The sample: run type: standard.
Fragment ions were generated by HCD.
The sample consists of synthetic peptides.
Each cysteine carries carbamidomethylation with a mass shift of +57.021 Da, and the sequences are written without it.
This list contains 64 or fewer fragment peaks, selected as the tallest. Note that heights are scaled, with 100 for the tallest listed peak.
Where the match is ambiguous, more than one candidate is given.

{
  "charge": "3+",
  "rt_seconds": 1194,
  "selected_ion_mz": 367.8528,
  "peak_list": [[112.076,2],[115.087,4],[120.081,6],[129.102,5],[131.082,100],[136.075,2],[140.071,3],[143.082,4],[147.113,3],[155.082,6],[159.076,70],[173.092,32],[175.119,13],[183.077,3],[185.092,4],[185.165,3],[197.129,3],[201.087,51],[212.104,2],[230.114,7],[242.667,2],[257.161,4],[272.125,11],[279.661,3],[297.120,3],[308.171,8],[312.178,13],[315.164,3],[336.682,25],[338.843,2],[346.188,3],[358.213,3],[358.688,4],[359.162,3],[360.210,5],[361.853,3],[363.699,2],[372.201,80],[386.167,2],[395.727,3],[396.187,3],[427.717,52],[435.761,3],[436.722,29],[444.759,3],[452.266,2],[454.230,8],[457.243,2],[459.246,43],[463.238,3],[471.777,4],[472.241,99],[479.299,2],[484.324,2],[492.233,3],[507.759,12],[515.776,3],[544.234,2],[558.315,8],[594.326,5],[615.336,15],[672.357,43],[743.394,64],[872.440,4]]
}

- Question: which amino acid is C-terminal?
  Arginine [R].

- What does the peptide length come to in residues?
  11 residues.

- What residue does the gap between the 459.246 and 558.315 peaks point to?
  The separation is 99.069, consistent with valine (V) at residue mass 99.068.

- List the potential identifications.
  SAAEAGGVFHR (firm)

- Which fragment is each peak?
  * 115.087 = internal AA-CO
* 120.081 = immonium F
* 131.082 = a2
* 143.082 = internal AA
* 159.076 = b2
* 173.092 = internal AE-CO
* 175.119 = y1
* 183.077 = internal AE-H2O
* 201.087 = internal AE
* 212.104 = b3-H2O
* 230.114 = b3
* 272.125 = internal AAE
* 279.661 = y4^2
* 308.171 = y5^2
* 312.178 = y2
* 315.164 = y9^3
* 336.682 = y6^2
* 338.843 = y10^3
* 361.853 = precursor-H2O^3
* 372.201 = y7^2
* 427.717 = y8-H2O^2
* 436.722 = y8^2
* 459.246 = y3
* 463.238 = y9-H2O^2
* 472.241 = y9^2
* 507.759 = y10^2
* 544.234 = b7
* 558.315 = y4
* 615.336 = y5
* 672.357 = y6
* 743.394 = y7
* 872.440 = y8